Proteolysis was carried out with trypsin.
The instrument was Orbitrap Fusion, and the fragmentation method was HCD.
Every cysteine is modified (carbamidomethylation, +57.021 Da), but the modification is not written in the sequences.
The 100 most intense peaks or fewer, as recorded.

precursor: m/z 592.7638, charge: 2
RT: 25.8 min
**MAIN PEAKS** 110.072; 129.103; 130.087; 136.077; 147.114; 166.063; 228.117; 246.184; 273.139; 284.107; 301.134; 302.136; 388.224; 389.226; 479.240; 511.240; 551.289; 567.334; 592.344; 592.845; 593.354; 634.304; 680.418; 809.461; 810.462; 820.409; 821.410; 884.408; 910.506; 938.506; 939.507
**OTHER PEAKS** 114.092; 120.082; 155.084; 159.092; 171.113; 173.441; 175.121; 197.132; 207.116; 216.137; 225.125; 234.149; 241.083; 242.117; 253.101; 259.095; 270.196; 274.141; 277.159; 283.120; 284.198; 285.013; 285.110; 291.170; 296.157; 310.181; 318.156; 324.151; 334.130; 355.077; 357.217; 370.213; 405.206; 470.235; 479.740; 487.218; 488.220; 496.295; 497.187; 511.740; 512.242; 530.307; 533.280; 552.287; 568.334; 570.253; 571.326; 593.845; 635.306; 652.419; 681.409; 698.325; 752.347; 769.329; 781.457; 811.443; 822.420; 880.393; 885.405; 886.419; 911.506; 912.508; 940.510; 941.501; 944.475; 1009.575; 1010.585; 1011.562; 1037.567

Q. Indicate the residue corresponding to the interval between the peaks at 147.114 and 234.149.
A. The separation is 87.035, consistent with serine (S) at residue mass 87.032.

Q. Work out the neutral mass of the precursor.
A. (m/z − 1.00728) × 2 = 1183.513 Da.

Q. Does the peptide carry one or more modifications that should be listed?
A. Yes, modified as follows: oxidation on M4.

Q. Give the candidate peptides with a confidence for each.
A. YHWM(ox)YPGSK
Assignment confidence: confident

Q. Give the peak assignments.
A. 147.114 is y1, 234.149 is y2, 291.170 is y3, 388.224 is y4, 551.289 is y5, 698.325 is y6, 884.408 is y7, 511.240 is y8++, 301.134 is b2, 487.218 is b3, 129.103 is y1-H2O, 130.087 is y1-NH3, 216.137 is y2-H2O, 370.213 is y4-H2O, 533.280 is y5-H2O, 820.409 is y7-CH4SO, 479.240 is y8-CH4SO++, 283.120 is b2-H2O, 570.253 is b4-CH4SO, 273.139 is a2, 155.084 is internal PG, 242.117 is internal PGS, 296.157 is internal HW-CO, 324.151 is internal HW, 110.072 is immonium H, 136.077 is immonium Y, 159.092 is immonium W, 274.141 is a2 13C, 302.136 is b2 13C, 389.226 is y4 13C, 479.740 is y8-CH4SO++ 13C, 488.220 is b3 13C, 511.740 is y8++ 13C, 512.242 is y8++ 13C2, 552.287 is y5 13C, 821.410 is y7-CH4SO 13C, 822.420 is y7-CH4SO 13C2, 885.405 is y7 13C

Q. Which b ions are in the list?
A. b2 and b3.

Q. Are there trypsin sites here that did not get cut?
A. None.

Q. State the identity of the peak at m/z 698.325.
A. The ion observed at m/z 698.325 is y6. It represents the last 6 residues (MYPGSK), charge 1+.

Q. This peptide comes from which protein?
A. Neuronal membrane glycoprotein M6-b (Gpm6b, P35803), residues 32 to 40.